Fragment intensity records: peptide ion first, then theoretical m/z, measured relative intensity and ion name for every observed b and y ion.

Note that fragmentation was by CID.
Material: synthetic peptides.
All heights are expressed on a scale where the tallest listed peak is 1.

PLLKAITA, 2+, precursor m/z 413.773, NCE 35
191.10		0.200 = y2
211.14		0.360 = b2
304.19		0.030 = y3
318.73		0.030 = b6 2+
324.23		0.090 = b3
365.25		0.020 = y7 2+
369.25		0.300 = b7 2+
375.22		0.010 = y4
452.32		0.040 = b4
503.32		0.140 = y5
523.36		0.050 = b5
616.40		1.000 = y6
636.44		0.280 = b6
729.49		0.210 = y7
737.49		0.130 = b7

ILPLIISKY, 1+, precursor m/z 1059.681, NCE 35
324.23		0.300 = b3
397.21		0.050 = y3
437.31		0.740 = b4
510.29		0.150 = y4
550.40		1.000 = b5
623.38		0.100 = y5
663.48		0.690 = b6
750.51		0.280 = b7
833.51		0.870 = y7
878.61		0.290 = b8
946.60		0.020 = y8

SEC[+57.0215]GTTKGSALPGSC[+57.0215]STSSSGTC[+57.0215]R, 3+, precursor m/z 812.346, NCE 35
436.20		0.020 = y3
490.21		0.020 = b10 2+
493.22		0.070 = y4
535.18		0.020 = b5
546.75		0.050 = b11 2+
551.72		0.020 = y10 2+
580.25		0.080 = y5
595.28		0.010 = b12 2+
623.79		0.020 = b13 2+
636.23		0.010 = b6
667.28		0.090 = y6
672.27		1.000 = y13 2+
728.81		0.140 = y14 2+
747.32		0.060 = b15 2+
754.31		0.130 = y7
764.32		0.070 = b7
790.84		0.080 = b16 2+
821.35		0.010 = b8
841.36		0.040 = b17 2+
855.36		0.060 = y8
884.88		0.030 = b18 2+
900.40		0.030 = y18 2+
908.38		0.020 = b9
928.39		0.040 = b19 2+
942.39		0.060 = y9
950.93		0.020 = y19 2+
971.91		0.050 = b20 2+
979.41		0.070 = b10
1000.42		0.020 = b21 2+
1029.96		0.040 = y21 2+
1092.50		0.430 = b11
1102.43		0.030 = y10
1109.98		0.040 = y22 2+
1189.55		0.010 = b12
1246.57		0.030 = b13
1343.53		0.100 = y13

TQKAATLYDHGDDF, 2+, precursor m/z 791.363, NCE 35
230.11		0.050 = b2
281.11		0.010 = y2
358.21		0.020 = b3
429.25		0.100 = b4
434.66		0.020 = y7 2+
453.16		0.020 = y4
500.28		0.090 = b5
565.29		0.080 = b10 2+
590.22		0.280 = y5
601.33		0.110 = b6
651.31		0.260 = b12 2+
676.81		0.490 = y12 2+
705.25		0.280 = y6
708.82		1.000 = b13 2+
714.41		0.210 = b7
740.84		0.010 = y13 2+
868.31		0.280 = y7
877.48		0.200 = b8
981.39		0.270 = y8
992.50		0.110 = b9
1082.44		0.370 = y9
1129.56		0.050 = b10
1153.48		0.390 = y10
1224.52		0.400 = y11
1352.61		0.190 = y12

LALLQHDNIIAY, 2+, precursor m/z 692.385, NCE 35
253.12		0.190 = y2
298.21		0.020 = b3
366.20		0.080 = y3
453.25		0.040 = b8 2+
479.29		0.010 = y4
487.24		0.020 = y8 2+
509.79		0.430 = b9 2+
543.78		0.030 = y9 2+
566.33		0.330 = b10 2+
593.33		0.200 = y5
601.85		1.000 = b11 2+
676.41		0.010 = b6
791.44		0.010 = b7
845.42		0.020 = y7
905.48		0.100 = b8
973.47		0.020 = y8
1018.57		0.550 = b9
1086.56		0.020 = y9
1131.65		0.600 = b10
1202.69		0.050 = b11

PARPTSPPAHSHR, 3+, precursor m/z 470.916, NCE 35
156.59		0.020 = y2 2+
169.10		0.020 = b2
175.12		0.260 = y1
200.11		0.010 = y3 2+
211.63		0.010 = b4 2+
262.15		0.010 = b5 2+
268.64		0.290 = y4 2+
304.16		0.020 = y5 2+
305.67		0.080 = b6 2+
312.18		0.080 = y2
325.20		0.110 = b3
352.68		0.150 = y6 2+
354.20		0.310 = b7 2+
399.21		0.590 = y3
401.21		1.000 = y7 2+
402.72		0.360 = b8 2+
422.25		0.080 = b4
438.24		0.470 = b9 2+
444.73		0.190 = y8 2+
495.25		0.020 = y9 2+
506.77		0.210 = b10 2+
523.30		0.070 = b5
536.27		0.620 = y4
543.78		0.140 = y10 2+
550.29		0.110 = b11 2+
607.31		0.380 = y5
610.33		0.890 = b6
618.82		0.440 = b12 2+
621.83		0.100 = y11 2+
657.34		0.080 = y12 2+
704.36		0.670 = y6
707.38		0.030 = b7
801.41		0.040 = y7
875.47		0.320 = b9

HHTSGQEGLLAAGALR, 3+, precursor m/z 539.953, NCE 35
288.20		0.030 = y2
336.21		0.020 = y7 2+
359.24		0.060 = y3
389.17		0.020 = b7 2+
416.26		0.430 = y4
417.68		0.110 = b8 2+
474.22		0.310 = b9 2+
487.30		0.280 = y5
530.76		0.450 = b10 2+
558.34		0.290 = y6
566.28		0.610 = b11 2+
601.80		1.000 = b12 2+
630.31		0.160 = b13 2+
665.83		0.070 = b14 2+
671.42		0.130 = y7
672.37		0.030 = y14 2+
722.37		0.080 = b15 2+
834.35		0.020 = b8
841.53		0.010 = y9
947.43		0.040 = b9

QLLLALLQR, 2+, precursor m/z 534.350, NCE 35
175.12		0.067 = y1
242.15		0.200 = b2
303.18		0.400 = y2
355.23		0.267 = b3
413.78		0.067 = y7 2+
416.26		0.800 = y3
468.32		0.133 = b4
529.35		0.600 = y4
600.38		1.000 = y5
652.44		0.067 = b6
713.47		0.533 = y6
765.52		0.067 = b7
826.55		0.533 = y7

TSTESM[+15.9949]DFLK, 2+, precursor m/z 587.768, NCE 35
189.09		0.118 = b2
260.20		0.147 = y2
407.27		0.118 = y3
419.18		0.088 = b4
493.73		1.000 = y8 2+
506.21		0.029 = b5
522.29		0.147 = y4
537.24		0.206 = y9 2+
669.33		0.147 = y5
756.36		0.706 = y6
768.27		0.059 = b7
885.40		0.382 = y7
915.34		0.059 = b8
986.45		0.706 = y8
1028.42		0.147 = b9

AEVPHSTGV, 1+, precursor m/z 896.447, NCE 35
500.25		0.070 = y5
534.27		0.110 = b5
597.30		1.000 = y6
621.30		0.140 = b6
696.37		0.230 = y7
722.35		0.170 = b7
779.37		0.100 = b8

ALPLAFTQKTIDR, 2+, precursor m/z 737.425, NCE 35
282.18		0.020 = b3
403.23		0.010 = y3
466.30		0.020 = b5
504.28		0.050 = y4
540.30		0.060 = y9 2+
596.84		0.020 = y10 2+
613.37		0.010 = b6
632.37		0.030 = y5
645.36		1.000 = y11 2+
701.91		0.010 = y12 2+
760.43		0.030 = y6
861.48		0.070 = y7
1008.55		0.120 = y8
1079.58		0.070 = y9
1192.67		0.020 = y10
1289.72		0.040 = y11
1299.73		0.030 = b12

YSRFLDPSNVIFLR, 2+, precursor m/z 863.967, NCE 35
407.20		0.020 = b3
782.38		0.920 = b6
945.55		1.000 = y8
1060.58		0.020 = y9
1292.66		0.010 = b11
1320.73		0.020 = y11

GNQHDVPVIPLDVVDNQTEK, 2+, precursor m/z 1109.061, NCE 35
377.20		0.010 = y3
437.19		0.030 = b4
505.26		0.010 = y4
552.22		0.120 = b5
619.30		0.130 = y5
629.32		0.030 = y11 2+
651.28		0.530 = b6
734.33		0.070 = y6
735.40		0.020 = y13 2+
748.34		0.020 = b7
799.91		0.010 = b15 2+
833.40		0.060 = y7
847.41		0.140 = b8
932.47		0.140 = y8
959.50		0.090 = y17 2+
960.49		0.510 = b9
1023.53		0.040 = y18 2+
1036.01		0.050 = b19 2+
1047.50		0.060 = y9
1057.54		0.010 = b10
1080.55		0.050 = y19 2+
1170.63		0.030 = b11
1257.63		0.760 = y11
1285.65		0.080 = b12
1370.72		0.160 = y12
1384.72		0.040 = b13
1469.78		0.020 = y13
1483.79		0.060 = b14
1566.84		1.000 = y14
1598.82		0.150 = b15
1665.91		0.110 = y15
1780.93		0.050 = y16
1840.92		0.010 = b17